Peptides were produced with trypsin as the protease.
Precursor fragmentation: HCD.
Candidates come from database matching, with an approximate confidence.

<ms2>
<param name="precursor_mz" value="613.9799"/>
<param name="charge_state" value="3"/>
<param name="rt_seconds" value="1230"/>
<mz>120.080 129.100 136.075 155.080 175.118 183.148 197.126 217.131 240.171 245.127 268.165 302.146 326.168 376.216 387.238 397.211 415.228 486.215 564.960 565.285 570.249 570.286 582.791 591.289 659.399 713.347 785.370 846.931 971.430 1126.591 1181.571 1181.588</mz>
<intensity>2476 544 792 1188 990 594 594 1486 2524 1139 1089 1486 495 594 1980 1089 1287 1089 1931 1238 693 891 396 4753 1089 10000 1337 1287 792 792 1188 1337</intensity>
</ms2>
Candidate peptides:
  FPGIPFPLDAAVEC(+71.04)HR | 0.70
Observed mass: 1838.918 Da
Fragment ions: 175.118 = y1; 486.215 = y3; 785.370 = y6; 971.430 = y8; 1181.571 = y10; 591.289 = y10++; 713.347 = y12++; 846.931 = y15++; 245.127 = b2; 302.146 = b3; 415.228 = b4; 1126.591 = b11; 217.131 = a2; 387.238 = a4; 155.080 = PG internal; 268.165 = PGI internal; 326.168 = PLD internal; 570.286 = PFPLD internal; 120.080 = immonium F